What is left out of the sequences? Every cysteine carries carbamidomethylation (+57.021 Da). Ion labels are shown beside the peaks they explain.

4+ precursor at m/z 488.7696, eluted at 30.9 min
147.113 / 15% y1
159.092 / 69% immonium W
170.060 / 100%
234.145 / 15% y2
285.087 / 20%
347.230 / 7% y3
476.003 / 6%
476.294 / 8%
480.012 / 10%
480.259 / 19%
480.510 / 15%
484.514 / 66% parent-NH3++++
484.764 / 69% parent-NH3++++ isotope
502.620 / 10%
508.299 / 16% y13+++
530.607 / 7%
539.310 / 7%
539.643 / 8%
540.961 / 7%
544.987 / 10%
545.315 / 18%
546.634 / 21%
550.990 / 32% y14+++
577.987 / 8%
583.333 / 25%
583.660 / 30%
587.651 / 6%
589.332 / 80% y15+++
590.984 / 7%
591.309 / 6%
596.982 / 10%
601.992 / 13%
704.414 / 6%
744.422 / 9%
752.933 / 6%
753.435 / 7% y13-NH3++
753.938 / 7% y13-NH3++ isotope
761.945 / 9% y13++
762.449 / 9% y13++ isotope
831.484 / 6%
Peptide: WDQTLAARRRDVHLSK
Conf.: 0.90
Mods: none | Chemical formula: C84H138N30O24 | Mass error: -0.4 ppm | Intensity explained: 50% | Cleavages seen: 6 of 15 | Protein match: Protein polybromo-1 (PBRM1, Q86U86) | Location: 1627-1642 | Organism: Homo sapiens | Residues the ladder does not order: T4-H13

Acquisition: Species sampled: Homo sapiens. Recorded for this sample: strain: U2OS; treatment: untreated; time: 0 h; extract: His10-SUMO-2 conjugate purification (denaturing). The proteins had been digested by trypsin. Note that fragmentation was by HCD.